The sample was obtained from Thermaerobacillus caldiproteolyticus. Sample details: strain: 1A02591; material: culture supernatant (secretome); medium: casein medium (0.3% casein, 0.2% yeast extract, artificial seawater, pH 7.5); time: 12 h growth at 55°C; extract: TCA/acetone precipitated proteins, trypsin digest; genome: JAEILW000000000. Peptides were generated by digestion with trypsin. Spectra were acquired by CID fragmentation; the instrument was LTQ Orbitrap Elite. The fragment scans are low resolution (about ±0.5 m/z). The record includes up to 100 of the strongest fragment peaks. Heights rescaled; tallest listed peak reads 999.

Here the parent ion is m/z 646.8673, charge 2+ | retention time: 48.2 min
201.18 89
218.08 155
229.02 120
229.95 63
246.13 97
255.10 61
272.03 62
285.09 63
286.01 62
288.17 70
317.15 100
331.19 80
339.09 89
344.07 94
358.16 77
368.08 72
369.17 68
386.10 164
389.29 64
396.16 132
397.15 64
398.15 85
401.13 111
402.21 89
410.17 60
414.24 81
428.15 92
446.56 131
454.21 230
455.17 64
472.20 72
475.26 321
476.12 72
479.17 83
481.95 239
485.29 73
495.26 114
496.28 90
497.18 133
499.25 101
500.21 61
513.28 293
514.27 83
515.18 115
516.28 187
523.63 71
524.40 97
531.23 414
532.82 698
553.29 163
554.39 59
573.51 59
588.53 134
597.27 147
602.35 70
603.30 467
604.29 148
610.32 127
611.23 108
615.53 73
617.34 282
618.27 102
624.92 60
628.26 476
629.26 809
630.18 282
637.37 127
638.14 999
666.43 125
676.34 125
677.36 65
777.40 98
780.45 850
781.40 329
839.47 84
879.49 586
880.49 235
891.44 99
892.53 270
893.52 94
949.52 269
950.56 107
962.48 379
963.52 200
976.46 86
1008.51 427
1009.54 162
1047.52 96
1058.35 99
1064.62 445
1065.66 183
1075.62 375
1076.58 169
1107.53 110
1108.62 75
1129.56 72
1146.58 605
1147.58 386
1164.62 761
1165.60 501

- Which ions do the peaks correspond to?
  218.08 [y2], 285.09 [b3], 331.19 [y3], 389.29 [b7^2], 396.16 [b4-18], 402.21 [y4], 414.24 [b4], 485.29 [a5], 495.26 [b5-18], 499.25 [y5-17], 513.28 [b5], 514.27 [b5 13C], 516.28 [y5], 617.34 [y6], 618.27 [y6 13C], 638.14 [precursor-18^2], 676.34 [b6], 677.36 [b6 13C], 777.40 [b7], 780.45 [y7], 781.40 [y7 13C], 879.49 [y8], 880.49 [y8 13C], 891.44 [b8], 962.48 [b9], 963.52 [b9 13C], 1008.51 [y9], 1009.54 [y9 13C], 1047.52 [a10], 1075.62 [b10], 1076.58 [b10 13C], 1107.53 [y10], 1108.62 [y10 13C], 1129.56 [b11-17], 1146.58 [b11], 1147.58 [b11 13C], 1164.62 [y11], 1165.60 [y11 13C]

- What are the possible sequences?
  1) KGVEVYTNALAK, 0.99

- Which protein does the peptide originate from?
  Dihydrolipoyl dehydrogenase (HNR31_000918, A0A7W0BXL3), residues 230 to 241.